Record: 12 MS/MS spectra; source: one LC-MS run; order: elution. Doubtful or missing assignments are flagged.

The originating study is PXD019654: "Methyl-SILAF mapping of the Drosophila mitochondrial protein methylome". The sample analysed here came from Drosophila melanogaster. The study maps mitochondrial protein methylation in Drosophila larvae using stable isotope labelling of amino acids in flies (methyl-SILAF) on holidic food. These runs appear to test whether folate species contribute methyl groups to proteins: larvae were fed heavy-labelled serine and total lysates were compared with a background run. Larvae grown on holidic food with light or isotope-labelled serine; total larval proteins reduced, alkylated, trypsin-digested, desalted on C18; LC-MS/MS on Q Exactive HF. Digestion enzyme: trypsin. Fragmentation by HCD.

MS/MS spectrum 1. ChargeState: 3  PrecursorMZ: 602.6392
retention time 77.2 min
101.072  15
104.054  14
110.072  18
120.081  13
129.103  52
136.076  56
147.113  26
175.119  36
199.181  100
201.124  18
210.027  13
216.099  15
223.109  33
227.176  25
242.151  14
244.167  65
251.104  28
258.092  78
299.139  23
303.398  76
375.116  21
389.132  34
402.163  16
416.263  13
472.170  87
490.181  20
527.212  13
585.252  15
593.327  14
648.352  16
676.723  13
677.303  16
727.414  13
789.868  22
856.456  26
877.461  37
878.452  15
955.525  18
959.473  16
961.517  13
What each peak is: 101.072 is immonium Q | 104.054 is immonium M | 110.072 is immonium H | 129.103 is y1-18 | 136.076 is immonium Y | 147.113 is y1 | 199.181 is a2 | 227.176 is b2 | 244.167 is y2 | 402.163 is internal TDNA | 789.868 is y14^2
Peptide call: IITDNAMSHQYVSTPK isolated at M+1
Confidence in the match: 50%

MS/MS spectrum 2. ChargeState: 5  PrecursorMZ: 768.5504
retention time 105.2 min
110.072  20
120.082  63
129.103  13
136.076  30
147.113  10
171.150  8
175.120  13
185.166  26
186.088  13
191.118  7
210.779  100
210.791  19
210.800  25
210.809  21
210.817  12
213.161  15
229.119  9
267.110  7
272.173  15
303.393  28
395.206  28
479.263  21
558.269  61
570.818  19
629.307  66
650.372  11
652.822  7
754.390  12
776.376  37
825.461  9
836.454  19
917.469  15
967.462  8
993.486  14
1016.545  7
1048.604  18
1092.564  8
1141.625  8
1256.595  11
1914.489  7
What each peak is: 110.072 is immonium H | 120.082 is immonium F | 136.076 is immonium Y | 175.120 is y1 | 185.166 is a2 | 186.088 is internal GQ | 213.161 is b2 | 229.119 is internal VE | 267.110 is internal EH | 395.206 is y3 | 479.263 is b4 | 558.269 is y4 | 629.307 is y5 | 776.376 is y6
Peptide call: VIEHPEEYVEEHYDAHQYHGQDGLGQFAYGYR isolated at M+2
Confidence in the match: 55%

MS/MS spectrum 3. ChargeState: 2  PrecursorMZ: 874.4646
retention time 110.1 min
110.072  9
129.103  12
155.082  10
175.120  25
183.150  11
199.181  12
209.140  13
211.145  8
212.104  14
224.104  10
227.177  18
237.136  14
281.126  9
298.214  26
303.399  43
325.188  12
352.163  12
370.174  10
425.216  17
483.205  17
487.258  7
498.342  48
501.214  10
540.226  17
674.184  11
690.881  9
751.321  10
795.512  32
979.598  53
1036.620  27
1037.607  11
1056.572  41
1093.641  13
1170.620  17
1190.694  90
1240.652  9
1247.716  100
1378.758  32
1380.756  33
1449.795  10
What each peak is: 155.082 is b2 | 175.120 is y1 | 183.150 is internal LP-28 | 199.181 is internal LI-28 | 211.145 is internal LP | 212.104 is b3 | 227.177 is internal LI | 281.126 is b4-18 | 352.163 is b5-18 | 370.174 is b5 | 483.205 is b6-18 | 498.342 is y4 | 501.214 is b6 | 540.226 is b7-18 | 751.321 is b10-18 | 795.512 is y7 | 979.598 is y9 | 1036.620 is y10 | 1093.641 is y11 | 1190.694 is y12 | 1247.716 is y13 | 1378.758 is y14 | 1449.795 is y15
Peptide call: GPGSAMGPGGPSPSLPLIR
Confidence in the match: 99%
Modifications: none | Matched intensity: 67% | Backbone bonds with an ion: 12 of 18 | Specificity: one end was not made by the enzyme | Residues the ladder does not order: G1-P2, P11-S12, P13-L15, P16-I18

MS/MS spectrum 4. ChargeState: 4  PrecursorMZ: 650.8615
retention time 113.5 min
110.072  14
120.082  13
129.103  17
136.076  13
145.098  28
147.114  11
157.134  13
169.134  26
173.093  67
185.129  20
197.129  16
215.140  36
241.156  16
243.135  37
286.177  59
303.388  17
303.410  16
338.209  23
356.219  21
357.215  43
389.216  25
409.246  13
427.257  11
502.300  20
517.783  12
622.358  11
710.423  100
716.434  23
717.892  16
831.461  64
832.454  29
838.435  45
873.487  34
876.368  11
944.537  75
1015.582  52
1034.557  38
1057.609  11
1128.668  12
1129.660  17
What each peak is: 120.082 is immonium F | 129.103 is y1-18 | 147.114 is y1 | 517.783 is y10^2 | 622.358 is y6 | 717.892 is b14-18^2 | 838.435 is y8 | 1034.557 is y10
Peptide call: DRPVKDVVIANSGTLPVSEAFSVAK isolated at M+1
Confidence in the match: 50%
Other contenders: DRPVKDVVIAN(deam)SGTLPVSEAFSVAK [5%]
The extra dalton could be deamidation or an isotope peak.

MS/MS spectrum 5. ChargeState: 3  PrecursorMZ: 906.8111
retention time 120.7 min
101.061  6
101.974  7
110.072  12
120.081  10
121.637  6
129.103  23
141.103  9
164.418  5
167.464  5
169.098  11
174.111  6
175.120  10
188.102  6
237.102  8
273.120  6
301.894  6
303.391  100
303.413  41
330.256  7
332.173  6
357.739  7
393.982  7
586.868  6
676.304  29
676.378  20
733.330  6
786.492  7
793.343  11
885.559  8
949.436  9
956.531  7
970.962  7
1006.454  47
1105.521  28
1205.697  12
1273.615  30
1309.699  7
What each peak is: 120.081 is immonium F | 129.103 is y1-18 | 273.120 is internal SNA | 786.492 is b7 | 793.343 is y6 | 885.559 is b8 | 949.436 is y8 | 1006.454 is y9 | 1105.521 is y10 | 1273.615 is y12
Peptide call: FGKLNILVSNAATNPAVGGVLEC(cam)DEK isolated at M+2
Confidence in the match: 85%
Modifications: carbamidomethylation on C23 | Matched intensity: 33% | Backbone bonds with an ion: 7 of 25 | Residues the ladder does not order: F1-L7, S9-N14, P15-A16, G19-V20, L21-K26

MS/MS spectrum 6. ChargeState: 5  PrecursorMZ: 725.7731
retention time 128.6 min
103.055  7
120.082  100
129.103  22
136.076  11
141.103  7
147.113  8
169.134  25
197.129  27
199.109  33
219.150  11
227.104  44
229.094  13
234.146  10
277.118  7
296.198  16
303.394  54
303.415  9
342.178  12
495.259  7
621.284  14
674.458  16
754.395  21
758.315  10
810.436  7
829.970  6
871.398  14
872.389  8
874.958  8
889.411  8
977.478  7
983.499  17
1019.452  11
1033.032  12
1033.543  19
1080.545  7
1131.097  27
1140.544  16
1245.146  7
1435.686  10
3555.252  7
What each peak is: 120.082 is immonium F | 129.103 is y1-18 | 147.113 is y1 | 169.134 is internal VP-28 | 197.129 is internal VP | 199.109 is internal PE-28 | 227.104 is internal PE | 229.094 is b2 | 234.146 is y2 | 296.198 is internal PVV | 342.178 is b3 | 495.259 is y4 | 754.395 is y20^3 | 758.315 is b7-18 | 871.398 is b8-18 | 872.389 is b8-17 | 889.411 is b8 | 983.499 is y17^2 | 1019.452 is b9-17 | 1033.032 is y18^2 | 1033.543 is y18^2+i | 1131.097 is y20^2 | 1435.686 is y12
Peptide call: NNLSMESIFVPEPVVSMAIKPNNTKDRDNFSK isolated at M+3
Confidence in the match: 90%
Modifications: none | Matched intensity: 70% | Backbone bonds with an ion: 10 of 31 | Residues the ladder does not order: S4-I8, F9-E12, P13-V14, S16-K20, P21-D28, N29-F30

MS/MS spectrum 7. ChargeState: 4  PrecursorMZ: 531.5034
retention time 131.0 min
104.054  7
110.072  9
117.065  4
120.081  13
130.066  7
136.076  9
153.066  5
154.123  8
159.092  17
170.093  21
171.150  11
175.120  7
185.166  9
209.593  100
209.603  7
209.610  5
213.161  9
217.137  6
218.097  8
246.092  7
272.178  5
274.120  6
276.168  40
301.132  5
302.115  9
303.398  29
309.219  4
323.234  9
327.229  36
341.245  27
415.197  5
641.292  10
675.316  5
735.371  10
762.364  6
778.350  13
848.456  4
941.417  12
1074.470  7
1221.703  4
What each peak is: 104.054 is immonium M | 110.072 is immonium H | 136.076 is immonium Y | 159.092 is immonium W | 175.120 is y1 | 218.097 is a2 | 246.092 is b2 | 276.168 is y2 | 415.197 is internal LDW | 641.292 is y5 | 675.316 is y11^2 | 778.350 is y6 | 941.417 is y7
Peptide call: NMLDWIGTLHYHSYDTR isolated at M+1
Confidence in the match: 90%
Modifications: none | Matched intensity: 29% | Backbone bonds with an ion: 7 of 16 | Residues the ladder does not order: N1-M2, L3-I6, G7-H10, S13-D15

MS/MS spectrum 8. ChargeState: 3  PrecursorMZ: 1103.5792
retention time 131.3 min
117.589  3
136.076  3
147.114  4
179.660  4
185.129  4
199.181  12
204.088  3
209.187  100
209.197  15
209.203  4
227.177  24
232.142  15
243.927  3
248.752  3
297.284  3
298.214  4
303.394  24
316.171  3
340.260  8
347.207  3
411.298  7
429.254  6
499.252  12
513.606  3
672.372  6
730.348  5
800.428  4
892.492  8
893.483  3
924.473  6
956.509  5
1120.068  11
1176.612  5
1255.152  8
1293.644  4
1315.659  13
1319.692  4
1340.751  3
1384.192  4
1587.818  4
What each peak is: 136.076 is immonium Y | 199.181 is a2 | 227.177 is b2 | 232.142 is y2 | 298.214 is internal LIA | 316.171 is internal IAM | 340.260 is b3 | 411.298 is b4 | 429.254 is internal LIAM | 800.428 is b7 | 892.492 is y8 | 924.473 is b17-17^2 | 956.509 is b9 | 1120.068 is y20^2 | 1176.612 is y21^2 | 1315.659 is y12 | 1319.692 is b13-18
Peptide call: ILIAMEEGVIPGNLHYNKPNPDLYGLVDGR isolated at M+1
Confidence in the match: 25%
Other contenders: ILIAMEEGVIPGN(deam)LHYNKPNPDLYGLVDGR [10%]; ILIAMEEGVIPGNLHYN(deam)KPNPDLYGLVDGR [5%]

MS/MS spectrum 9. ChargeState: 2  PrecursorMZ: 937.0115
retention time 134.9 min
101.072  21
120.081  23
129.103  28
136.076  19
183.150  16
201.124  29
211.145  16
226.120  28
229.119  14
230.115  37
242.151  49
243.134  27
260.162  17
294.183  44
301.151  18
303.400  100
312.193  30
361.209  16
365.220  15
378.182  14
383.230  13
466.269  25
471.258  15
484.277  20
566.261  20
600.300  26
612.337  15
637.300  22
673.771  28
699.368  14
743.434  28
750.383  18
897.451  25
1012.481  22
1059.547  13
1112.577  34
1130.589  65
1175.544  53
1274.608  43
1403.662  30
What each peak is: 101.072 is immonium Q | 120.081 is immonium F | 242.151 is y2-18 | 243.134 is y2-17 | 260.162 is y2 | 294.183 is b3-18 | 301.151 is internal ATQ | 312.193 is b3 | 361.209 is y3 | 383.230 is internal APLT | 484.277 is internal PLTAT | 612.337 is internal PLTATQ | 743.434 is y7 | 1059.547 is b10 | 1112.577 is b11-18 | 1130.589 is b11
Peptide call: TPIGSFQSQLAPLTATQL
Confidence in the match: 90%
Modifications: none | Matched intensity: 40% | Backbone bonds with an ion: 5 of 17 | Specificity: one end was not made by the enzyme | Residues the ladder does not order: T1-I3, G4-L10, P12-A15, Q17-L18

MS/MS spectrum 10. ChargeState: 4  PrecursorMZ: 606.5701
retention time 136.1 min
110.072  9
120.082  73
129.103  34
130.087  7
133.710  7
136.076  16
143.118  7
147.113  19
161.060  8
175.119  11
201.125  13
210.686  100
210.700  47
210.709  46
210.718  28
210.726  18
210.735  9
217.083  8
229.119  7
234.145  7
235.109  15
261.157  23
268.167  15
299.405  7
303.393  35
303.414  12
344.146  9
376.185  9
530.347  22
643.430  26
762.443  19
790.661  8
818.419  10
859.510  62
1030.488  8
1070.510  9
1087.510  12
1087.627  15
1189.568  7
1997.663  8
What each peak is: 120.082 is immonium F | 129.103 is y1-18 | 130.087 is y1-17 | 147.113 is y1 | 261.157 is y2 | 344.146 is internal DLD | 376.185 is y3 | 530.347 is b4 | 643.430 is b5 | 818.419 is y6 | 859.510 is b7 | 1030.488 is y8 | 1070.510 is y9-17 | 1087.510 is y9 | 1087.627 is b9
Peptide call: IRFLLTDLDFTGPDWQKDNK isolated at M+1
Confidence in the match: 99%
Modifications: none | Matched intensity: 42% | Backbone bonds with an ion: 10 of 19 | Residues the ladder does not order: I1-L4, T6-D7, L8-D9, F10-T11, P13-D14, W15-K17

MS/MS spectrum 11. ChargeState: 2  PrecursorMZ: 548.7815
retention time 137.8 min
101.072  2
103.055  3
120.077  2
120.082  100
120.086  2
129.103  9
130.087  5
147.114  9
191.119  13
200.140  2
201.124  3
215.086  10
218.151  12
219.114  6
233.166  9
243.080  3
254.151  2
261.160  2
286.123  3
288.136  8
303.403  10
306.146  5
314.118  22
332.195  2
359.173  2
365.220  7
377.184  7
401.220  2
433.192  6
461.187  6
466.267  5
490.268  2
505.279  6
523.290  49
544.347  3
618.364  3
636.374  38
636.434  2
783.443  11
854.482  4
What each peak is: 120.082 is immonium F | 129.103 is y1-18 | 130.087 is y1-17 | 147.114 is y1 | 191.119 is internal AF-28 | 200.140 is y2-18 | 201.124 is y2-17 | 215.086 is a2 | 218.151 is y2 | 219.114 is internal AF | 233.166 is internal FI-28 | 243.080 is b2 | 261.160 is internal FI | 286.123 is a3 | 288.136 is internal GTF-18 | 306.146 is internal GTF | 314.118 is b3 | 365.220 is y3 | 377.184 is internal GTFA | 433.192 is a4 | 461.187 is b4 | 466.267 is y4 | 505.279 is y5-18 | 523.290 is y5 | 618.364 is y6-18 | 636.374 is y6 | 783.443 is y7 | 854.482 is y8
Peptide call: C(pyrocam)VAFIGTFAK
Confidence in the match: 75%

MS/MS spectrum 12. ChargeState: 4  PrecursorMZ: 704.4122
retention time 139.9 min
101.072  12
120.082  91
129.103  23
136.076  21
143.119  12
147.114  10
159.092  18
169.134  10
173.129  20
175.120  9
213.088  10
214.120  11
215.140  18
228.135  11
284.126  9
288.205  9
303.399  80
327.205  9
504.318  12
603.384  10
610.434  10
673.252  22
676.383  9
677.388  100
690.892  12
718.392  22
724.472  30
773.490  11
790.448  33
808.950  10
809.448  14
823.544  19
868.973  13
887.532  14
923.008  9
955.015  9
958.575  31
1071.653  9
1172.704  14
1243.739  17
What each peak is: 120.082 is immonium F | 129.103 is y1-18 | 147.114 is y1 | 228.135 is internal GGI | 327.205 is internal LVN | 504.318 is y5 | 603.384 is y6 | 610.434 is b6 | 724.472 is b7 | 773.490 is y8 | 808.950 is y16^2 | 809.448 is y16^2+i | 823.544 is b8 | 887.532 is y9 | 958.575 is y10 | 1071.653 is y11 | 1172.704 is y12 | 1243.739 is y13
Peptide call: VKGILVNVFGGIVNC(cam)ATIANGIVAASKK isolated at M+1
Confidence in the match: 85%
Modifications: carbamidomethylation on C15 | Matched intensity: 42% | Backbone bonds with an ion: 13 of 27 | Residues the ladder does not order: V1-V6, F9-I12, V13-C15, G21-I22, A24-K27